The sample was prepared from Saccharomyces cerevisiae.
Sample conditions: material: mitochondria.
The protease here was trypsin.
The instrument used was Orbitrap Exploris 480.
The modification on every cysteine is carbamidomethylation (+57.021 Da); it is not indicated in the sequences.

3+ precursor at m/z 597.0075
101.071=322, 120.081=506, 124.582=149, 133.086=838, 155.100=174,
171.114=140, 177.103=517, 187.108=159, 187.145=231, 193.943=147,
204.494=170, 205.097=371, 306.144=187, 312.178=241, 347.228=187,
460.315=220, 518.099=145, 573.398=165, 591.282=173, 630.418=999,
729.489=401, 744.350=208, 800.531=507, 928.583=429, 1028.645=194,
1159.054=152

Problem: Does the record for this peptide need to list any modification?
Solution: No.

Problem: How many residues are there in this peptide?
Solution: Residue count: 17.

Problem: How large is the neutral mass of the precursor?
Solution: A neutral mass of 1788.001 Da follows from (m/z − 1.00728) × 3.

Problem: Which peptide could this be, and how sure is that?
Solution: {"GFTLEDVVQAVGILSLK": "99%"}

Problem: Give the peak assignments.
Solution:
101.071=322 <imm. Q>, 120.081=506 <imm. F>, 124.582=149 <unassigned>, 133.086=838 <unassigned>, 155.100=174 <unassigned>,
171.114=140 <internal AV>, 177.103=517 <a2>, 187.108=159 <unassigned>, 187.145=231 <unassigned>, 193.943=147 <unassigned>,
204.494=170 <unassigned>, 205.097=371 <b2>, 306.144=187 <b3>, 312.178=241 <unassigned>, 347.228=187 <y3>,
460.315=220 <y4>, 518.099=145 <unassigned>, 573.398=165 <y5>, 591.282=173 <unassigned>, 630.418=999 <y6>,
729.489=401 <y7>, 744.350=208 <b7-H2O>, 800.531=507 <y8>, 928.583=429 <y9>, 1028.645=194 <unassigned>,
1159.054=152 <unassigned>